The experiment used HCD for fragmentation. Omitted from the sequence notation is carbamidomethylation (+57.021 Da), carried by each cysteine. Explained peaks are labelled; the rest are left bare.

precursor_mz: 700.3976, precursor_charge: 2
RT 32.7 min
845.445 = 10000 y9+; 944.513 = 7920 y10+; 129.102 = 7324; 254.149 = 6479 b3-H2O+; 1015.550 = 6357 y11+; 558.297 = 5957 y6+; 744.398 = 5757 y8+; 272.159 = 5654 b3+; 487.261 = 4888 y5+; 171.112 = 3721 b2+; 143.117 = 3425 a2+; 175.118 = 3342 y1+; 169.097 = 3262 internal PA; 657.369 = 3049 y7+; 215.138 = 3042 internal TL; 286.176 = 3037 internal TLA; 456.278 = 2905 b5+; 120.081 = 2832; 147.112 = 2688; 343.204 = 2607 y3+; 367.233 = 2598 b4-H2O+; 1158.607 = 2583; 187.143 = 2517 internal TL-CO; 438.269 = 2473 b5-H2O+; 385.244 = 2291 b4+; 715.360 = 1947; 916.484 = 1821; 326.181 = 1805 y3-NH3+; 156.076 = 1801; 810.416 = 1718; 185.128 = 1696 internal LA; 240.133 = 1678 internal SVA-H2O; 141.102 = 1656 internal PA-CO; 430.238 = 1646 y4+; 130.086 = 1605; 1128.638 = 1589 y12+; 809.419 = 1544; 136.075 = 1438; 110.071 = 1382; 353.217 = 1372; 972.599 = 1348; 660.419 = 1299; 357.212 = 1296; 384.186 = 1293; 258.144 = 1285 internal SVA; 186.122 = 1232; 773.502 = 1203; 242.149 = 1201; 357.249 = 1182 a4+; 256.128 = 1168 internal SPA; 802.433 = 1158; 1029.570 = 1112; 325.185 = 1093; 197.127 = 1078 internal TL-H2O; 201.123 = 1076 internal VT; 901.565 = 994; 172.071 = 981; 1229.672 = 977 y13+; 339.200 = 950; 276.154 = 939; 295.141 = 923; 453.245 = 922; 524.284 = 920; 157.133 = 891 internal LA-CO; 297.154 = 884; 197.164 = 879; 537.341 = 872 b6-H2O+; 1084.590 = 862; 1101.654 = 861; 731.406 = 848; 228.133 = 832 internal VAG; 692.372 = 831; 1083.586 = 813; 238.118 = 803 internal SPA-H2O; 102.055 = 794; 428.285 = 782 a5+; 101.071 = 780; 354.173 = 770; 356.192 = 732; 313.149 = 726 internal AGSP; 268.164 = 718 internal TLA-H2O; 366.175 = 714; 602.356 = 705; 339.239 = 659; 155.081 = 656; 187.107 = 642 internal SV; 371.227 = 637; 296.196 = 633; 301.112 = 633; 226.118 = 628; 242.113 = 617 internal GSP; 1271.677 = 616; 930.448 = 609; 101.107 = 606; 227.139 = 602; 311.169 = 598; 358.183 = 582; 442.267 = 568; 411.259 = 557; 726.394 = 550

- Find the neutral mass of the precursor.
  Applying (m/z − 1.00728) × 2 yields 1398.781 Da.

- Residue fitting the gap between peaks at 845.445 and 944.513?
  The observed gap, 99.068, agrees with the residue mass of valine (V), 99.068.

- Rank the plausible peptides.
  AVTLAVTSVAGSPAR
Reliability: 0.99
Other possibilities: none in contention

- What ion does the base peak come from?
  It is y9+ at m/z 845.445: the last 9 residues (TSVAGSPAR), charge 1+.

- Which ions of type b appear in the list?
  b2, b3, b4 and b5.

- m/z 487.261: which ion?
  The signal at m/z 487.261 corresponds to y5+, namely the last 5 residues (GSPAR), charge 1+.